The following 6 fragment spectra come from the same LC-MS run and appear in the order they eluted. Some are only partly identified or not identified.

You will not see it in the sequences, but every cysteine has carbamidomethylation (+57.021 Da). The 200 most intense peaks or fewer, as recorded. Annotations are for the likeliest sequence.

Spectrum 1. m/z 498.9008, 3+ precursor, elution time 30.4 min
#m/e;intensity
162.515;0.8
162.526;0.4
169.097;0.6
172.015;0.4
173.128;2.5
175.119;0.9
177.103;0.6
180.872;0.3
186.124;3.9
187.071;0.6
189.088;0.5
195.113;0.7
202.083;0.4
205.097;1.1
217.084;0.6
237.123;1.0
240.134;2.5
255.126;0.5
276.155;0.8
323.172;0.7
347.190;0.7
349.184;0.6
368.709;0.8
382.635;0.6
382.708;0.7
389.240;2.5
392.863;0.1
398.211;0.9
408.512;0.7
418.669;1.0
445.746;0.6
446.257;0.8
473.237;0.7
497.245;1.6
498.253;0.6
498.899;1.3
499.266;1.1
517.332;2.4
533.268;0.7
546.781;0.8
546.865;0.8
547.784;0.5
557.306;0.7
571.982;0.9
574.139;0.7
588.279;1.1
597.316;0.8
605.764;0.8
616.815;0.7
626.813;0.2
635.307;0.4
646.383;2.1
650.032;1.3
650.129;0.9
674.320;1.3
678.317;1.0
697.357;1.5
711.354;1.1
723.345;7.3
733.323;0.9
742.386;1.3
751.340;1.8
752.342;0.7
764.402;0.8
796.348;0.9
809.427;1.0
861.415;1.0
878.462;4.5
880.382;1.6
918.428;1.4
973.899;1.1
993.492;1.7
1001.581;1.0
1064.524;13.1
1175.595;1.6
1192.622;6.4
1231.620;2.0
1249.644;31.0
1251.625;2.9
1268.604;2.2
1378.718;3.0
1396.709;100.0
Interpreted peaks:
m/z 276.16: y2 +EK
m/z 389.24: y3 +L
m/z 517.33: y4 +K
m/z 646.38: y5 +E
m/z 809.43: y6 +Y
m/z 674.32: y11²⁺
m/z 205.10: b2 +FG
m/z 878.46: y7-H3PO4
m/z 993.49: y8-H3PO4
m/z 497.25: y8-H3PO4²⁺
m/z 1064.52: y9-H3PO4
m/z 1192.62: y10-H3PO4
m/z 1249.64: y11-H3PO4
m/z 588.28: b6-H3PO4
m/z 751.34: b7-H3PO4
m/z 880.38: b8-H3PO4
m/z 177.10: a2
m/z 498.90: p³⁺
m/z 752.34: b7-H3PO4 iso1
Call: FGKADS(+79.97)YEKLEK, secure

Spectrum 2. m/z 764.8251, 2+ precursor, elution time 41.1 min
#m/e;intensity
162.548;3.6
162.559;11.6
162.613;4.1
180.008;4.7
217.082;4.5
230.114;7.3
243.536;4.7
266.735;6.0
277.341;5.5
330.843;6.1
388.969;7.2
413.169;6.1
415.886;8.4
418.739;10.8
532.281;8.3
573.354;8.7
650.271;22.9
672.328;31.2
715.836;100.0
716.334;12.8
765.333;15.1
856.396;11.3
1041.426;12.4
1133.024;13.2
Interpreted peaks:
m/z 672.33: y6
m/z 217.08: b2 +DT
m/z 1041.43: b10
m/z 856.40: b9-H3PO4
m/z 715.84: p-H3PO4²⁺
m/z 716.33: p-H3PO4²⁺ iso1
Call: DTASLSTT(+79.97)PSESPR, uncertain; or DTASLS(+79.97)TTPSESPR, outside chance; or DTASLST(+79.97)TPSESPR, outside chance
Same sequence; the site is what is uncertain.

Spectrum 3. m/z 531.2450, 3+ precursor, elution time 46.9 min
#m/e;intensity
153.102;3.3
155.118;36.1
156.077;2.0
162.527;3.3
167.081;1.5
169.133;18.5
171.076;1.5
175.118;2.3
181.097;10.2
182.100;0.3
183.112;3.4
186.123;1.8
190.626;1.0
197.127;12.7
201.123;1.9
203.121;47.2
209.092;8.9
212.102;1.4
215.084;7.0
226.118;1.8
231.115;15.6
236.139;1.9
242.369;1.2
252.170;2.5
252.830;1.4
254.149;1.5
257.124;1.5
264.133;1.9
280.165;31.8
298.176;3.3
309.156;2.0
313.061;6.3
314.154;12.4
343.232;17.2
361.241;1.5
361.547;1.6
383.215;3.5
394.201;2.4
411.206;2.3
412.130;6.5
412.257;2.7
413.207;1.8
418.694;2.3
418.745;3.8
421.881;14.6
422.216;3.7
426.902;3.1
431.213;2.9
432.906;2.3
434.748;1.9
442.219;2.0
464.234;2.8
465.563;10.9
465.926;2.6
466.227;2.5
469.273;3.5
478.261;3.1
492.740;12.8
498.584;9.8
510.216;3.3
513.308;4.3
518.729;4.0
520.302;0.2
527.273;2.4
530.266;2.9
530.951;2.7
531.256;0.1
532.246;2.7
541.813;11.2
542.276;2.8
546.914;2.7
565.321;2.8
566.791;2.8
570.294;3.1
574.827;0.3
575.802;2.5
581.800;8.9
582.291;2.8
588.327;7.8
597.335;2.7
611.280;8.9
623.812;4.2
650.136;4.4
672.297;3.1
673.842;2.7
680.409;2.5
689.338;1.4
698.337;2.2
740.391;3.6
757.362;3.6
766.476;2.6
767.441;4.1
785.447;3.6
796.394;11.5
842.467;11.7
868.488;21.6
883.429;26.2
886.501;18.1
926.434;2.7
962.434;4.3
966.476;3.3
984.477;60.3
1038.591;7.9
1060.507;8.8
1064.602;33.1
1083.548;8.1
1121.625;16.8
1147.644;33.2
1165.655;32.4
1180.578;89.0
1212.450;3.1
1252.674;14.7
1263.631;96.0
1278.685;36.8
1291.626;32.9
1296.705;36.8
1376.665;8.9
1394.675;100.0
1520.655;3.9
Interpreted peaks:
m/z 343.23: y3 +PVK
m/z 611.28: y5 +TS(+79.97)
m/z 796.39: y7 +GK
m/z 883.43: y8 +S
m/z 442.22: y8²⁺
m/z 984.48: y9 +T
m/z 492.74: y9²⁺
m/z 1083.55: y10 +V
m/z 542.28: y10²⁺
m/z 1180.58: y11 +P
m/z 394.20: y11³⁺
m/z 231.12: b2 +VM
m/z 412.13: b3 +T(+79.97)
m/z 412.26: y4-H3PO4
m/z 513.31: y5-H3PO4
m/z 785.45: y8-H3PO4
m/z 886.50: y9-H3PO4
m/z 966.48: y9-H2O
m/z 541.81: y11-H3PO4²⁺
m/z 581.80: y11-H2O²⁺
m/z 582.29: y11-NH3²⁺
m/z 1263.63: y12-H3PO4
m/z 672.30: y12-H2O²⁺
m/z 1394.68: y13-H3PO4
m/z 314.15: b3-H3PO4
m/z 411.21: b4-H3PO4
m/z 203.12: a2
m/z 498.58: p-H3PO4³⁺
m/z 169.13: internal-PV-CO
m/z 183.11: internal-VT-H2O
m/z 186.12: internal-GK
m/z 197.13: internal-PV
m/z 201.12: internal-VT
m/z 280.17: internal-PVT-H2O
m/z 298.18: internal-PVT
m/z 313.06: internal-MT(+79.97)
Call: VMT(+79.97)PVTSGKTS(+79.97)PVK, probable; or VMT(+79.97)PVTSGKT(+79.97)SPVK, outside chance
Same sequence; the site is what is uncertain.

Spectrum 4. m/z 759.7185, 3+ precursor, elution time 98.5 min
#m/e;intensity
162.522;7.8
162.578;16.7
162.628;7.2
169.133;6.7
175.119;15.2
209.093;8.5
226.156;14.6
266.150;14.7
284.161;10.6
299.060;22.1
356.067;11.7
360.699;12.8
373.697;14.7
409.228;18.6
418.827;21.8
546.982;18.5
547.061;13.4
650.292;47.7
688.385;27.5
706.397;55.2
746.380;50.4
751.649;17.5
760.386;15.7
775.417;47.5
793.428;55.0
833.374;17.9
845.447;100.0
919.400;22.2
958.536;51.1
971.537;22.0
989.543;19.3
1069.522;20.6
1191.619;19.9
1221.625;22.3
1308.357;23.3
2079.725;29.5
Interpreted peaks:
m/z 175.12: y1 +R
m/z 409.23: y3 +PH
m/z 706.40: y6 +PLS
m/z 1069.52: y9 +PVS(+79.97)
m/z 209.09: b2 +(-17.03)-QP
m/z 746.38: b7
m/z 373.70: b7²⁺
m/z 845.45: b8 +V
m/z 958.54: b9 +L
m/z 688.39: y6-H2O
m/z 775.42: y7-H3PO4
m/z 971.54: y9-H3PO4
m/z 1221.63: y11-H3PO4
m/z 1191.62: b11-NH3
m/z 226.16: internal-PK
m/z 266.15: internal-SPV-H2O
m/z 284.16: internal-SPV
Call: (-17.03)-QPPKSPQVLYSPVS(+79.97)PLSPHR, uncertain; or (-17.03)-QPPKSPQVLYS(+79.97)PVSPLSPHR, outside chance; or (-17.03)-QPPKSPQVLYSPVSPLS(+79.97)PHR, outside chance
Same sequence; the site is what is uncertain.

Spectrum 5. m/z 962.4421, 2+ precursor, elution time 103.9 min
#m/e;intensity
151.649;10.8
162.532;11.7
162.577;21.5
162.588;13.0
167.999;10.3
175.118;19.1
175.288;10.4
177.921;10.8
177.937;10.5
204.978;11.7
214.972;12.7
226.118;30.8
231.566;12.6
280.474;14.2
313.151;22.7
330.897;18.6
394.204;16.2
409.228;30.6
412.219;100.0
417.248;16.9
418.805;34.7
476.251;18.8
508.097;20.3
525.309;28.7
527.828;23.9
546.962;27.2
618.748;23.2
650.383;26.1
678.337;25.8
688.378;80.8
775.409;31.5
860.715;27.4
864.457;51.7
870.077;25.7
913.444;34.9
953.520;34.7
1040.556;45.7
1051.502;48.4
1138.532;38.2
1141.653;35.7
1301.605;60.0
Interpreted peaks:
m/z 175.12: y1 +R
m/z 409.23: y3 +PH
m/z 313.15: b3 +SPQ
m/z 412.22: b4 +V
m/z 525.31: b5 +L
m/z 688.38: b6 +Y
m/z 775.41: b7 +S
m/z 1138.53: b10 +PVS(+79.97)
m/z 1051.50: y9-H3PO4
m/z 1301.61: y11-H3PO4
m/z 394.20: b4-H2O
m/z 953.52: b9-H2O
m/z 1040.56: b10-H3PO4
m/z 913.44: p-H3PO4²⁺
m/z 226.12: internal-PQ
Call: SPQVLYSPVS(+79.97)PLS(+79.97)PHR, probable

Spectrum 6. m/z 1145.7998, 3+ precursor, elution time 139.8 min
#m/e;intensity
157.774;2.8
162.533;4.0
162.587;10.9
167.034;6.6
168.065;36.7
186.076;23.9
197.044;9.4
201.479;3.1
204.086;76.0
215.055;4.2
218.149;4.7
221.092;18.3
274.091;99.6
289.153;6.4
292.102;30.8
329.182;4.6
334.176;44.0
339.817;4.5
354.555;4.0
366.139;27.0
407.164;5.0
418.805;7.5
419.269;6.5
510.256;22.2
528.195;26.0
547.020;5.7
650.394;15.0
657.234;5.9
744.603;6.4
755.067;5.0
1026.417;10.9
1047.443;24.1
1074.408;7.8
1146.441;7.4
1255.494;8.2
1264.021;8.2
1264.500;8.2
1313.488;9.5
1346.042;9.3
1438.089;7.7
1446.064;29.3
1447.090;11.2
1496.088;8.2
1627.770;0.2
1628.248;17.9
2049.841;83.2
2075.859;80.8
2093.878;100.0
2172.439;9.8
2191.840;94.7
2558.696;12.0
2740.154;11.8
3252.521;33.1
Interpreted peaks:
m/z 218.15: y2 +AK
m/z 510.26: y4 +YE
m/z 1255.49: y21²⁺
m/z 221.09: b2 +YG
m/z 334.18: b3 +L
m/z 329.18: y3-H2O
m/z 1264.50: b22-NH3²⁺
Call: YGLLSNYDDTMEMAHLESDEDDTT(+79.97)VYEAK, outside chance; or YGLLSNYDDTMEMAHLESDEDDT(+79.97)TVYEAK, outside chance; or YGLLSNYDDTMEMAHLES(+79.97)DEDDTTVYEAK, outside chance
Same sequence; the site is what is uncertain.

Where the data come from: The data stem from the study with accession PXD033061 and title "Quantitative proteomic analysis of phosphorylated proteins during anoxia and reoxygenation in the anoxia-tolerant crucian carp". The biological source of the sample is Carassius carassius. Sample conditions: material: brain; extract: phosphopeptides (TiO2 enrichment). Proteins were subjected to digestion with trypsin. Spectrometer: Q Exactive.